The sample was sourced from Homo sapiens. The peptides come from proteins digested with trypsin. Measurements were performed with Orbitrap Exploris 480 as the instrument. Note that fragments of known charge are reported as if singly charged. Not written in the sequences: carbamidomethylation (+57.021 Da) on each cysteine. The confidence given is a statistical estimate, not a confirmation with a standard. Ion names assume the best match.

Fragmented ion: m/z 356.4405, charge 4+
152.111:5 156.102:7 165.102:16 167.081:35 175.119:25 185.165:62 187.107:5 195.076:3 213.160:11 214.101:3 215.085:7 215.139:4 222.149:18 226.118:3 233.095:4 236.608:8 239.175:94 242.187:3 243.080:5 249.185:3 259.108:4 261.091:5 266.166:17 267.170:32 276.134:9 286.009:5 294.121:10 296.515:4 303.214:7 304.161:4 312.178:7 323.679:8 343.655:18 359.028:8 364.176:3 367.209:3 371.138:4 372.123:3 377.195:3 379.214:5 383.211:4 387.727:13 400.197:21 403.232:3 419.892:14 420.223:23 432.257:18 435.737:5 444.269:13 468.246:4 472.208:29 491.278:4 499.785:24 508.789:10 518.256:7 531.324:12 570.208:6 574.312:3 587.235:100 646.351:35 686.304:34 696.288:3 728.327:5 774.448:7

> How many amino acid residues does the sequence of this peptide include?
It has 11 residues.

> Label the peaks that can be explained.
303.214 y(2) +RK, 152.111 y(2)++, 432.257 y(3) +E, 531.324 y(4) +V, 266.166 y(4)++, 646.351 y(5) +D, 323.679 y(5)++, 774.448 y(6) +K, 387.727 y(6)++, 444.269 y(7)++ +L, 296.515 y(7)+++, 508.789 y(8)++ +E, 574.312 y(9)++ +M, 383.211 y(9)+++, 276.134 b(2) +FQ, 379.214 y(6)-NH3++, 499.785 y(8)-H2O++, 259.108 b(2)-NH3

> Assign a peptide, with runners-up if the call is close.
  FQMELKDVERK	confident, 99%

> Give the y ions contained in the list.
y2, y3, y4, y5, y6, y7, y8 and y9.

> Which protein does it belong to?
DNA repair protein RAD50 (RAD50, Q92878), residues 798 to 808.

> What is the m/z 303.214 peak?
The signal at m/z 303.214 is annotated y(2): the last 2 residues (RK), charge 1+.

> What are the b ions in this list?
b2.